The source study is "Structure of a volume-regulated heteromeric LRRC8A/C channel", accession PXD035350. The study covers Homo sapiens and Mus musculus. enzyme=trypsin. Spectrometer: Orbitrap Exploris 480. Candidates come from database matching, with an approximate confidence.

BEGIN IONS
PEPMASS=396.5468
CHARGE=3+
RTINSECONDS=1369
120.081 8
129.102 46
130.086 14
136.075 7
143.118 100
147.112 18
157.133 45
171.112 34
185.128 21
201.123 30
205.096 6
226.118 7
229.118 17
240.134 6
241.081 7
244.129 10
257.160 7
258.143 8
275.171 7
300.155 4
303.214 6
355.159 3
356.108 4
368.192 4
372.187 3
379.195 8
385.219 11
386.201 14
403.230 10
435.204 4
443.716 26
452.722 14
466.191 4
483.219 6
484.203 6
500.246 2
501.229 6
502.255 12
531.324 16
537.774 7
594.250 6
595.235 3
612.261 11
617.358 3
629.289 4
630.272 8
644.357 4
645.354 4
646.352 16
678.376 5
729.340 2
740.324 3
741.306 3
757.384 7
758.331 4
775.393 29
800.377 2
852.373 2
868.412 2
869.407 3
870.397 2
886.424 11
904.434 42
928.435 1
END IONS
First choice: LAVEEDKQQK, probability 0.99
Modifications: none
Molecular formula: C50H86N14O19
Precursor error: -0.7 ppm
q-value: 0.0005
Precursor neutral mass: 1186.619 Da
Cleavage: one end was not made by the enzyme
Fragment ions: 129.102 (y1-H2O) | 130.086 (y1-NH3) | 143.118 (internal-AV-CO) | 147.112 (y1) | 157.133 (a2) | 171.112 (internal-AV) | 185.128 (b2) | 201.123 (internal-VE-CO) | 229.118 (internal-VE) | 244.129 (internal-DK) | 257.160 (y2-H2O) | 258.143 (y2-NH3) | 275.171 (y2) | 300.155 (internal-AVE) | 372.187 (internal-DKQ) | 379.195 (y6-H2O^2) | 385.219 (y3-H2O) | 386.201 (y3-NH3) | 403.230 (y3) | 443.716 (y7-H2O^2) | 452.722 (y7^2) | 500.246 (internal-DKQQ) | 501.229 (internal-EDKQ) | 502.255 (y8^2) | 531.324 (y4) | 537.774 (y9^2) | 646.352 (y5) | 757.384 (y6-H2O) | 775.393 (y6) | 886.424 (y7-H2O) | 904.434 (y7)